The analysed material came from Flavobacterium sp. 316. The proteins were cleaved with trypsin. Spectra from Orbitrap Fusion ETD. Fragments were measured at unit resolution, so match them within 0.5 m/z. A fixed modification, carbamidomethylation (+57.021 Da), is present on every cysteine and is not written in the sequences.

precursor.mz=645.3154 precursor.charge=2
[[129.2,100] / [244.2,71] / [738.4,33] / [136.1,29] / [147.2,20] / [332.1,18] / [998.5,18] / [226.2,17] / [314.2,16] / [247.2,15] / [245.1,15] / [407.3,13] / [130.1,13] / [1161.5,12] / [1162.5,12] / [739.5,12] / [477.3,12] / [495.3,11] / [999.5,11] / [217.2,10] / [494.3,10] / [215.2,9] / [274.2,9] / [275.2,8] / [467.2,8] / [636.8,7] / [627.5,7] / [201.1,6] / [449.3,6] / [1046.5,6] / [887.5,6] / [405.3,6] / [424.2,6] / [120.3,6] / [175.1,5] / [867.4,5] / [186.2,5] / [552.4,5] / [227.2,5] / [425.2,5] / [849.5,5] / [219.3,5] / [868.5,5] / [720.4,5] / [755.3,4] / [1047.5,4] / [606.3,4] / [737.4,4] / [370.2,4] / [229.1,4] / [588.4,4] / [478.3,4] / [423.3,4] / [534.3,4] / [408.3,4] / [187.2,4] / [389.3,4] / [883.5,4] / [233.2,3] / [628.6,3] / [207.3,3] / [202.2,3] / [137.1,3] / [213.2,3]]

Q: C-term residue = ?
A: Lysine (K).

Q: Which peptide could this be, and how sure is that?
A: KYMEPFSYPK (firm, 99%)

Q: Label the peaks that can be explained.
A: y_1-H2O 129.2 | y_2 244.2 | y_6 738.4 | imm Y 136.1 | y_1 147.2 | y_8 998.5 | y_2-H2O 226.2 | y_3 407.3 | y_9 1161.5 | y_6 isotope 739.5 | y_4-NH3 477.3 | y_8 isotope 999.5 | y_4 494.3 | b_2-H2O 274.2 | b_8 1046.5 | b_3-H2O 405.3 | y_7 867.4 | y_7-H2O 849.5 | y_6-H2O 720.4 | b_8 isotope 1047.5 | y_4-NH3 isotope 478.3 | b_3 423.3 | b_4-H2O 534.3 | y_3 isotope 408.3 | y_3-H2O 389.3 | b_7 883.5

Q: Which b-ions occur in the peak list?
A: b3, b7 and b8.